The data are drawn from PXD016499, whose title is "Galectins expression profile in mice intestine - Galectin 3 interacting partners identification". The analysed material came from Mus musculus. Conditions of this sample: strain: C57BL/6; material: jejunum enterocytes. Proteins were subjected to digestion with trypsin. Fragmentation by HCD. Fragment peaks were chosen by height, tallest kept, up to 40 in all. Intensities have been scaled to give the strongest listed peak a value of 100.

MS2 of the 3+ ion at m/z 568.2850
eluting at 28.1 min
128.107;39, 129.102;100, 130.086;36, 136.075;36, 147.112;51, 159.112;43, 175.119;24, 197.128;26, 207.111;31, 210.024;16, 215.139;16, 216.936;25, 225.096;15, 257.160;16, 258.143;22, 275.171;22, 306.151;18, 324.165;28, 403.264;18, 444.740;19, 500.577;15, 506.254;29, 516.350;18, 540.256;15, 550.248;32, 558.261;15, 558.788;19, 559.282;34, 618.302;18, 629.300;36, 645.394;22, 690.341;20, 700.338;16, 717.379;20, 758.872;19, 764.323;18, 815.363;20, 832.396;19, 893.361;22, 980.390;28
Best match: SVHSFAADNEELKQK (near certain, 99%)
Modifications: none | Share of listed intensity explained: 55% | Bond coverage: 11 of 14 | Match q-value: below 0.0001 | Protein: FYVE, RhoGEF and PH domain-containing protein 4 (Fgd4, Q91ZT5) | Position in protein: 716-730 | Protein's organism: Mus musculus | Measured neutral mass: 1701.833 Da | Order not fixed by the main ion series: S1-V2, S4-F5, N9-E10
Peak labels: 129.102 [y1-H2O] | 130.086 [y1-NH3] | 147.112 [y1] | 159.112 [a2] | 225.096 [int(HS)] | 257.160 [y2-H2O] | 258.143 [y2-NH3] | 275.171 [y2] | 306.151 [b3-H2O] | 324.165 [b3] | 403.264 [y3] | 444.740 [y7^2] | 516.350 [y4] | 540.256 [b5-H2O] | 558.261 [b5] | 629.300 [b6] | 645.394 [y5] | 690.341 [y12^2] | 700.338 [b7] | 758.872 [y13^2] | 815.363 [b8]